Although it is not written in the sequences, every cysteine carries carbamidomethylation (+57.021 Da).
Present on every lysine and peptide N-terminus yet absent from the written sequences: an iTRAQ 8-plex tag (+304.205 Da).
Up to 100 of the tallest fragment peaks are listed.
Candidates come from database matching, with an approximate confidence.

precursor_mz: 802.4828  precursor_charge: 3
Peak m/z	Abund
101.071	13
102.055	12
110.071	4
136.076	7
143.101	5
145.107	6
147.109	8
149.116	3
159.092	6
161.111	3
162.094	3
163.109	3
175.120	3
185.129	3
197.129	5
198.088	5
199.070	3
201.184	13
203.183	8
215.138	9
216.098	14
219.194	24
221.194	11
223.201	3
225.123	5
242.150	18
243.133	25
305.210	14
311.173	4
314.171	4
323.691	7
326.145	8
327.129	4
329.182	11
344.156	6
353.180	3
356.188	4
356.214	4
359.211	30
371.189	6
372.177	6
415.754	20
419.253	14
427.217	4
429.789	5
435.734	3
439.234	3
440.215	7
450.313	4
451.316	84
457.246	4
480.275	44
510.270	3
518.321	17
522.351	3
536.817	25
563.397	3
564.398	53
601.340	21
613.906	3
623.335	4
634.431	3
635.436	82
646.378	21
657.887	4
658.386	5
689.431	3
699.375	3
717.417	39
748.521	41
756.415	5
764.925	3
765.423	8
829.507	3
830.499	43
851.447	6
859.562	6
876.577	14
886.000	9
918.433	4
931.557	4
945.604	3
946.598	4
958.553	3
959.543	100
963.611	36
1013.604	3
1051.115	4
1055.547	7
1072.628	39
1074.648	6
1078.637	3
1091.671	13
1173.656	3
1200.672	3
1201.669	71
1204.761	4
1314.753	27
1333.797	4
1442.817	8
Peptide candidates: {"NVQALEIELQSQLALK": "99%"}
Elemental formula: C93[13C]14H185N27[15N]2O32
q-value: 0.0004
Protein: Keratin, type I cytoskeletal 10 (KRT10, P13645)
Protein positions: 371-386
Taxon: Homo sapiens
Neutral mass: 2404.427 Da
Ions assigned: imm(Q) 101.07, imm(E) 102.06, internal AL 185.13, internal QS-H2O 198.09, internal LE-CO 215.14, internal QS 216.10, internal LE-H2O 225.12, internal LQ 242.15, internal LE 243.13, tag ion 305.21, internal LQS-H2O 311.17, internal ALE 314.17, internal QSQ-H2O 326.15, internal LQS 329.18, internal QSQ 344.16, internal ELQ-H2O 353.18, internal LEI 356.21, internal ELQ 371.19, internal EIE 372.18, b1 419.25, y1 451.32, b2 518.32, y2 564.40, y3 635.44, b3 646.38, b4 717.42, y4 748.52, b5 830.50, y5-NH3 859.56, y5 876.58, y6-H2O 945.60, b6 959.54, y6 963.61, b7 1072.63, y7-NH3 1074.65, y7 1091.67, b8 1201.67, y8 1204.76, b9 1314.75, y9 1333.80, b10 1442.82

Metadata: The sample under study is from Phaeodactylum tricornutum. The sample: material: cells. The digest was prepared with trypsin. Acquisition instrument: LTQ Orbitrap Velos.